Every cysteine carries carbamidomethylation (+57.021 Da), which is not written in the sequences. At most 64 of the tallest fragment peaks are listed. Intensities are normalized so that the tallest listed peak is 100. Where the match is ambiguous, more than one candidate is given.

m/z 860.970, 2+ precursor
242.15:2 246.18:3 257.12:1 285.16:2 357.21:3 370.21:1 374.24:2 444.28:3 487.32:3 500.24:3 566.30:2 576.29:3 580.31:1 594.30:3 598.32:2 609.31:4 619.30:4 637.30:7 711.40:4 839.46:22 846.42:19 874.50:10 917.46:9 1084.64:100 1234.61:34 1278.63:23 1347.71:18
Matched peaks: 242.15: internal QI; 246.18: y2; 257.12: internal QQ; 285.16: b2; 357.21: y3-NH3; 370.21: internal QIQ; 374.24: y3; 487.32: y4; 500.24: b4; 598.32: internal PLSATQ; 609.31: a5; 619.30: b5-H2O; 637.30: b5; 874.50: y8; 917.46: b8-NH3; 1084.64: y10; 1234.61: b11; 1347.71: b12
Candidate: [Carbamyl]-LQQSHPLSATQIQVK 65% / other 35%
Observed mass: 1719.925 Da

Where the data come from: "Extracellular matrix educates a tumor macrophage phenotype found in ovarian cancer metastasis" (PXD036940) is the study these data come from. The biological material was derived from Homo sapiens. Conditions of this sample: clinical group: ovarian cancer metastasis; extract: ECM enrichment, urea solubilization, trypsin digest. The protease here was trypsin. Instrument | Q Exactive.